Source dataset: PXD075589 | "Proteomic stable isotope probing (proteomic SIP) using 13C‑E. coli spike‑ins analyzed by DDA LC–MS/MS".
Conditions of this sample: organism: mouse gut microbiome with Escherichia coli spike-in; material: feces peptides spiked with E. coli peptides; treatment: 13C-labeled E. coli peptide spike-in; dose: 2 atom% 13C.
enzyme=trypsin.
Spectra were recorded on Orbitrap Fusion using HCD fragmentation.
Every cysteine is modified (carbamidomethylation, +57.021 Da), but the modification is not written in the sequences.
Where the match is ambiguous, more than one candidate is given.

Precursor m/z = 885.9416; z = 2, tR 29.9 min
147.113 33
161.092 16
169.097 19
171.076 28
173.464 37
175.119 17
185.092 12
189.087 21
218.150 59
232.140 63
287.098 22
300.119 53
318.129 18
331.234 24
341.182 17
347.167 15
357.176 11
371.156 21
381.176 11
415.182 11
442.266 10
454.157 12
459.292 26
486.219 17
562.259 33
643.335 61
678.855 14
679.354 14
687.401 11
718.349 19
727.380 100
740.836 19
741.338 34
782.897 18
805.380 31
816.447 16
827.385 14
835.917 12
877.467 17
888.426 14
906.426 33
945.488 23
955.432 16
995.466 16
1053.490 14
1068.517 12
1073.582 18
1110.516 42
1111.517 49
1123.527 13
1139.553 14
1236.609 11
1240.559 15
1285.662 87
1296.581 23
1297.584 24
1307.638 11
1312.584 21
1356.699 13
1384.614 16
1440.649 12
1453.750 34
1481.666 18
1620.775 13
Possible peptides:
#1 TSEPAPDKEELDQLAK: 99%
PTMs: none; Precursor mass error: +0.2 ppm; Explained intensity: 54%; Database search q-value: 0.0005; Observed mass: 1769.869 Da; Order not shown by the fragments: T1-S2, P6-D7, L11-D12
Peak identities: 727.380 is y(13)^2, 1285.662 is y(11), 643.335 is y(11)^2, 218.150 is y(2), 300.119 is b(3)-H2O, 1453.750 is y(13), 147.113 is y(1), 171.076 is b(2)-H2O, 459.292 is y(4), 331.234 is y(3), 945.488 is y(8), 1312.584 is b(12), 189.087 is b(2), 169.097 is internal PA, 318.129 is b(3), 1073.582 is y(9), 782.897 is y(14)-H2O^2, 341.182 is internal PDK, 486.219 is b(5), 816.447 is y(7), 955.432 is b(9), 161.092 is a(2), 679.354 is y(12)^2 isotope, 678.855 is y(12)^2, 1356.699 is y(12), 1440.649 is b(13), 687.401 is y(6), 381.176 is internal PAPD, 357.176 is internal LDQ, 415.182 is b(4), 442.266 is y(4)-NH3